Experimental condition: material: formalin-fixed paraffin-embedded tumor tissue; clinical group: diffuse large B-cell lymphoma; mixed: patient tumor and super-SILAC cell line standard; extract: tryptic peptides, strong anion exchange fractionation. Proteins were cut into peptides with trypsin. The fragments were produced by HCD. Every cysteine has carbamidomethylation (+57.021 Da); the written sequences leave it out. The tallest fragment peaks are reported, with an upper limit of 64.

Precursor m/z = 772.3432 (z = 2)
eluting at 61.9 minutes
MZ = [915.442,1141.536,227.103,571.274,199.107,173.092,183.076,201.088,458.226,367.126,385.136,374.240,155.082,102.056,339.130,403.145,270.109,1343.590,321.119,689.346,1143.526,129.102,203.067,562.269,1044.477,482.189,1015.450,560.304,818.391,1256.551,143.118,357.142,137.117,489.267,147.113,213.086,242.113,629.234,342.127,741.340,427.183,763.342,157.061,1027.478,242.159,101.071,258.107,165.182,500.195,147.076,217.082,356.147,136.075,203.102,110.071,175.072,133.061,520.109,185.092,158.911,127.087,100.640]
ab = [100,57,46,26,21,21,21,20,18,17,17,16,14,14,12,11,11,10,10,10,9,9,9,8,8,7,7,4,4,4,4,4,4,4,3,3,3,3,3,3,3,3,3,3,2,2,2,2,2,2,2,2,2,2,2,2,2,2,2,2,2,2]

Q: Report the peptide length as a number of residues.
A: Residue count: 15.

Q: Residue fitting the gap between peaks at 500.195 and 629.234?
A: They sit 129.039 apart, and that matches glutamine (Q) with deamidation (residue mass 129.043).

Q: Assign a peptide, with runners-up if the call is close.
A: EASDPQ[Deamidated]PEEADGGLK, probability 0.99

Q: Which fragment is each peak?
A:
  147.113 y1
  374.240 y4
  489.267 y5
  560.304 y6
  689.346 y7
  818.391 y8
  915.442 y9
  458.226 y9^2
  1044.477 y10
  1141.536 y11
  571.274 y11^2
  1256.551 y12
  1343.590 y13
  201.088 b2
  403.145 b4
  500.195 b5
  629.234 b6
  129.102 y1-H2O
  562.269 y11-H2O^2
  183.076 b2-H2O
  270.109 b3-H2O
  385.136 b4-H2O
  482.189 b5-H2O
  102.056 a1
  173.092 a2
  763.342 parent-H2O^2
  175.072 SD-CO internal
  185.092 DP-CO internal
  199.107 PQ[Deamidated]-CO internal
  203.067 SD internal
  213.086 DP internal
  227.103 PQ[Deamidated] internal
  342.127 DPQ[Deamidated] internal
  356.147 Q[Deamidated]PE internal
  427.183 PEEA internal

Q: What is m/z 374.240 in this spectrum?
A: m/z 374.240 is due to y4, that is, the last 4 residues (GGLK), charge 1+.

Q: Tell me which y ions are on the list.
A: y1, y4, y5, y6, y7, y8, y9, y10, y11, y12 and y13.

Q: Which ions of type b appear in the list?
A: b2, b4, b5 and b6.